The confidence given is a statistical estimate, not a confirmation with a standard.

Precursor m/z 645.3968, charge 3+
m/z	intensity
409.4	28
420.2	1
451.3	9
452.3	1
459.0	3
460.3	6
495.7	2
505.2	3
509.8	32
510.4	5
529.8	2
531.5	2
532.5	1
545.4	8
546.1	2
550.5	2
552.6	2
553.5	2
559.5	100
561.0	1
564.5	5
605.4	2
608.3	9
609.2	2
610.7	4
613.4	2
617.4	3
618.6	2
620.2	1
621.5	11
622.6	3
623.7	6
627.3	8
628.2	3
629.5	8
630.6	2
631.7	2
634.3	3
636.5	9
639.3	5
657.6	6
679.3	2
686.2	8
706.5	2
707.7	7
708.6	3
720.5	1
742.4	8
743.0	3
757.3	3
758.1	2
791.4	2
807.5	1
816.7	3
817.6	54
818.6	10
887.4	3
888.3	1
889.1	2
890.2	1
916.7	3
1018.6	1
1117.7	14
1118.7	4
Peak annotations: {"451.3": "y(1)", "564.5": "y(2)", "621.5": "y(3)", "817.6": "y(5)", "409.4": "y(5)^2", "916.7": "y(6)", "459.0": "y(6)^2", "605.4": "b(2)", "460.3": "b(5)^2", "1018.6": "b(6)", "509.8": "b(6)^2", "1117.7": "b(7)", "559.5": "b(7)^2", "608.3": "b(8)^2", "686.2": "b(10)^2", "742.4": "b(11)^2", "452.3": "y(1)+i", "622.6": "y(3)+i", "818.6": "y(5)+i", "1118.7": "b(7)+i"}
Candidate: [TMTpro]-HYSVQVVPVGLK[TMTpro] - confident
PTMs: a TMTpro tag on the N-terminus and a TMTpro tag on K12; Chemical formula: C78[13C]14H150N18[15N]4O22; Precursor error: +2.0 ppm; Explained intensity: 69%; Bonds covered: 8 of 11; Protein: Protein Peter pan (ppan, Q9VDE5); Protein positions: 195-206; Organism: Drosophila melanogaster

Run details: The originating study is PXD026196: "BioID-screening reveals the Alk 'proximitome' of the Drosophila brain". The sample was prepared from Drosophila melanogaster. Recorded for this sample: material: larval brain; extract: streptavidin pull-down of biotinylated proteins. Proteolysis was carried out with trypsin. Acquisition details: instrument Orbitrap Fusion Lumos, fragmentation CID. Low-resolution MS/MS; allow 0.5 m/z on fragment masses.